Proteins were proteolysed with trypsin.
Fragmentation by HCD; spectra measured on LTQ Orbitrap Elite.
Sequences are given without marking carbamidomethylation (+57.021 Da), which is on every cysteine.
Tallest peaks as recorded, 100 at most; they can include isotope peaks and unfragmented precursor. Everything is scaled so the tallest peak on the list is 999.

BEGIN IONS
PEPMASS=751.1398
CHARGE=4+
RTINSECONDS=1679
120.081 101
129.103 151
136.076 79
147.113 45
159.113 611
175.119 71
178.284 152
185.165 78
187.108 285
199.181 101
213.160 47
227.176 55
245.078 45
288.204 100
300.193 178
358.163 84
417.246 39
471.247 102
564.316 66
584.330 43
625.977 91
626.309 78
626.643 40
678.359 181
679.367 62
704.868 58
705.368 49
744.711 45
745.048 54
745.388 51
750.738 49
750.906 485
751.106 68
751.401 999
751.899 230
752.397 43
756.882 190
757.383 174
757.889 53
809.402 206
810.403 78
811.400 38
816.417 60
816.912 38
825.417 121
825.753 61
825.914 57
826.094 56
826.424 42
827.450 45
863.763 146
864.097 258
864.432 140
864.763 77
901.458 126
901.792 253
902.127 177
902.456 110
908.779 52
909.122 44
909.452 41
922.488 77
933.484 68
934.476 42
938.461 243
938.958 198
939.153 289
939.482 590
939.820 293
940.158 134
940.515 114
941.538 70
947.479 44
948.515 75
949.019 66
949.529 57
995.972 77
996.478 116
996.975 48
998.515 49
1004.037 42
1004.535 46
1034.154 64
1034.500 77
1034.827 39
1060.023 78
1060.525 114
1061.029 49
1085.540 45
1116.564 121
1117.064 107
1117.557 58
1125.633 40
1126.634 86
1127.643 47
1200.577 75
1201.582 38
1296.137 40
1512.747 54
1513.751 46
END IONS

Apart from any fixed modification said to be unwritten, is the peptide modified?
No, nothing to report.

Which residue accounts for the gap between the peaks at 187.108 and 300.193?
For a gap of 113.085, the match is leucine or isoleucine (L/I), with residue mass 113.084.

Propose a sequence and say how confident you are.
SVLLDEILKDPEHPSKDYIMNFEIR
ID confidence: near certain

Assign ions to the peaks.
m/z 120.081: Imm-F
m/z 136.076: Imm-Y
m/z 159.113: a2+
m/z 175.119: y1+
m/z 185.165: internal VL-CO
m/z 187.108: b2+
m/z 199.181: internal LL-CO
m/z 213.160: internal VL
m/z 227.176: internal LL
m/z 245.078: internal DE
m/z 288.204: y2+
m/z 300.193: b3+
m/z 358.163: internal LDE
m/z 417.246: y3+
m/z 471.247: internal LLDE
m/z 564.316: y4+
m/z 625.977: y15+++
m/z 626.309: y15+++ isotope
m/z 626.643: y15+++ 2nd isotope
m/z 678.359: y5+
m/z 679.367: y5+ isotope
m/z 744.711: y18+++
m/z 745.048: y18+++ isotope
m/z 745.388: y18+++ 2nd isotope
m/z 756.882: y12++
m/z 757.383: y12++ isotope
m/z 757.889: y12++ 2nd isotope
m/z 809.402: y6+
m/z 810.403: y6+ isotope
m/z 811.400: y6+ 2nd isotope
m/z 825.417: y13++
m/z 825.914: y13++ isotope
m/z 863.763: y21+++
m/z 864.097: y21+++ isotope
m/z 864.432: y21+++ 2nd isotope
m/z 864.763: y21+++ 3rd isotope
m/z 901.458: y22+++
m/z 901.792: y22+++ isotope
m/z 902.127: y22+++ 2nd isotope
m/z 902.456: y22+++ 3rd isotope
m/z 922.488: y7+
m/z 938.461: y15++
m/z 938.958: y15++ isotope
m/z 939.153: y23+++
m/z 939.482: y23+++ isotope
m/z 939.820: y23+++ 2nd isotope
m/z 940.158: y23+++ 3rd isotope
m/z 995.972: y16++
m/z 996.478: y16++ isotope
m/z 996.975: y16++ 2nd isotope
m/z 1060.023: y17++
m/z 1060.525: y17++ isotope
m/z 1061.029: y17++ 2nd isotope
m/z 1085.540: y8+
m/z 1116.564: y18++
m/z 1117.064: y18++ isotope
m/z 1117.557: y18++ 2nd isotope
m/z 1126.634: b10+
m/z 1127.643: b10+ isotope
m/z 1200.577: y9+
m/z 1201.582: y9+ isotope
m/z 1512.747: y12+
m/z 1513.751: y12+ isotope

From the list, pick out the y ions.
y1, y2, y3, y4, y5, y6, y7, y8, y9, y12, y13, y15, y16, y17, y18, y21, y22 and y23.

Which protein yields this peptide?
WD repeat-containing protein 35 (Wdr35, Q8BND3), residues 645 to 669.

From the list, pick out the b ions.
b2, b3 and b10.